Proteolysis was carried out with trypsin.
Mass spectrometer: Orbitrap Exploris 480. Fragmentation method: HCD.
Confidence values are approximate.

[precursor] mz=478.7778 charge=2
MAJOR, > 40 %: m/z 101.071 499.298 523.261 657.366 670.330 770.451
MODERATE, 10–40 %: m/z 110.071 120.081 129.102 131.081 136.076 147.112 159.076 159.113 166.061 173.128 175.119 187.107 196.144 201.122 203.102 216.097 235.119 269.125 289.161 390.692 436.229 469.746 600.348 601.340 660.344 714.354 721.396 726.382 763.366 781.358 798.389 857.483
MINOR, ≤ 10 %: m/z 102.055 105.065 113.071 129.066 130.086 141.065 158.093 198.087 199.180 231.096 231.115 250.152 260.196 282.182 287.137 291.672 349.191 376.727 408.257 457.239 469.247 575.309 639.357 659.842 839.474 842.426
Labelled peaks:
* 101.071 = Imm-Q
* 158.093 = y1-NH3
* 159.113 = a2
* 175.119 = y1
* 187.107 = b2
* 250.152 = y4(2+)
* 282.182 = b3-H2O
* 291.672 = y5-H2O(2+)
* 376.727 = y7-H2O(2+)
* 499.298 = y4
* 600.348 = y5
* 639.357 = y6-H2O
* 657.366 = y6
* 770.451 = y7
* 839.474 = y8-H2O
* 857.483 = y8
Possible peptides:
1. VSLGTPQVR (confidence 99%)
Modifications: none; Molecular formula: C41H73N13O13; Calculated monoisotopic mass: 955.5451 Da; Precursor error: -4.2 ppm; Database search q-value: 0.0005; Stretches of unproven order: P6-V8
Probable co-eluting peptide: ASQFSFNR (2+), giving b2 159.076, b3 287.137, y2 289.161, y3 436.229, y4 523.261, y5 670.330, y6 798.389